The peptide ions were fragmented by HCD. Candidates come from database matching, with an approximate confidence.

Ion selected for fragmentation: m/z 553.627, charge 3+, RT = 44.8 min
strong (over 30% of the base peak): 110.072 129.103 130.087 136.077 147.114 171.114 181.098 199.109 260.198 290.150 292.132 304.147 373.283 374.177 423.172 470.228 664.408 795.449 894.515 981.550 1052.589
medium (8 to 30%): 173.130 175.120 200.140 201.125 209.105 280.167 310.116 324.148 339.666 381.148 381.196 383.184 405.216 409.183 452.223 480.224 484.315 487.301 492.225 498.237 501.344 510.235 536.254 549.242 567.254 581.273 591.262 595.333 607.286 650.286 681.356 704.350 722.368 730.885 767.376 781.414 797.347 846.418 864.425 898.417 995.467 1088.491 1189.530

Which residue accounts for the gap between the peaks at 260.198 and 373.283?
Subtraction gives 113.085, which matches the residue mass of leucine or isoleucine (L/I) (113.084).

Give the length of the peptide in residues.
Number of residues: 15.

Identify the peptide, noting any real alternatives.
* PTVGDHASVMYQILK (99%)

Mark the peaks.
* 304.147 = b6++
* 110.072 = immonium H
* 171.114 = a2+
* 981.550 = y8+
* 136.077 = immonium Y
* 292.132 = int. YQ
* 795.449 = y6+
* 470.228 = b5+
* 260.198 = y2+
* 147.114 = y1+
* 129.103 = y1-H2O+
* 199.109 = b2+
* 181.098 = b2-H2O+
* 423.172 = int. MYQ
* 664.408 = y5+
* 130.087 = y1-NH3+
* 1052.589 = y9+
* 374.177 = b8-H2O++
* 894.515 = y7+
* 373.283 = y3+
* 339.666 = b7++
* 995.467 = b10+
* 383.184 = b8++
* 310.116 = int. GDH
* 607.286 = b6+
* 173.130 = int. TV-CO
* 405.216 = int. YQI
* 536.254 = int. MYQI
* 595.333 = y10++
* 864.425 = b9+
* 209.105 = int. HA
* 781.414 = y14++
* 730.885 = y13++
* 409.183 = int. VGDH
* 280.167 = b3-H2O+
* 501.344 = y4+
* 484.315 = y4-NH3+
* 201.125 = int. TV
* 681.356 = y12++
* 846.418 = b9-H2O+
* 722.368 = y13-NH3++
* 498.237 = b10++

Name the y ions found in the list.
y1, y2, y3, y4, y5, y6, y7, y8, y9, y10, y12, y13 and y14.

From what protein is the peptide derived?
Cadherin-5 (CDH5, P33151), residues 181 to 195.

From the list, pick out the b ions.
b2, b5, b6, b7, b8, b9 and b10.